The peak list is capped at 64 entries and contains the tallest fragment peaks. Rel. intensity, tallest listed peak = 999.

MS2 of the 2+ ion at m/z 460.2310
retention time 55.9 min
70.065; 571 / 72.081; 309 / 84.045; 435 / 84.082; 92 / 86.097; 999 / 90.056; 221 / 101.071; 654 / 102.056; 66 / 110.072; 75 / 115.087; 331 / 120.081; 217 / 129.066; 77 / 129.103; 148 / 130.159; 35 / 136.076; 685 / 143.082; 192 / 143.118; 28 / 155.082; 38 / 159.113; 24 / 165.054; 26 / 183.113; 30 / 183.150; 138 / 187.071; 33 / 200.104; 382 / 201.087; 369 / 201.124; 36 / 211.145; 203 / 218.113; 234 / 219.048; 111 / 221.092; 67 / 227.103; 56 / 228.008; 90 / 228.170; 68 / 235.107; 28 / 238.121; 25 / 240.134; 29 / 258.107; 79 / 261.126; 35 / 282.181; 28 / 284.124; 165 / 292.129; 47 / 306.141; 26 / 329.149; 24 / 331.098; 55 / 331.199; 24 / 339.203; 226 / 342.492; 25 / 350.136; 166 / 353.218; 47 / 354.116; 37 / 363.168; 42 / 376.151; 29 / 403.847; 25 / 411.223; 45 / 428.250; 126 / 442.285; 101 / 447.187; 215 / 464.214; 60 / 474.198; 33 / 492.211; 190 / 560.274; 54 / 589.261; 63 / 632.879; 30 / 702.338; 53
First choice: AAYGEPLQA [0.99]
Modified residues: none
Calculated monoisotopic mass: 918.4447 Da
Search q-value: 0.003
Assigned peaks: 70.07 (immonium P); 84.05 (immonium E-H2O); 86.10 (immonium L/I); 90.06 (y1+); 101.07 (immonium Q); 102.06 (immonium E); 115.09 (a2+); 136.08 (immonium Y); 143.08 (b2+); 183.15 (internal PL-CO); 187.07 (internal GE); 200.10 (y2-H2O+); 201.09 (y2-NH3+); 211.15 (internal PL); 218.11 (y2+); 221.09 (internal YG); 227.10 (internal EP); 235.11 (internal AY); 284.12 (internal GEP); 292.13 (internal AYG); 306.14 (b3+); 331.20 (y3+); 339.20 (internal PLQ); 350.14 (internal YGE); 363.17 (b4+); 411.22 (y4-NH3+); 428.25 (y4+); 447.19 (internal YGEP); 464.21 (a5+); 474.20 (b5-H2O+); 492.21 (b5+); 589.26 (b6+); 702.34 (b7+)

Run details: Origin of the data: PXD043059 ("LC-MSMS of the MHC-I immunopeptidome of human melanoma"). Species sampled: Homo sapiens. Conditions of this sample: extract: MHC class I immunoprecipitated peptides. Data were acquired on peptides that had not been treated with a protease. Run on orbitrap.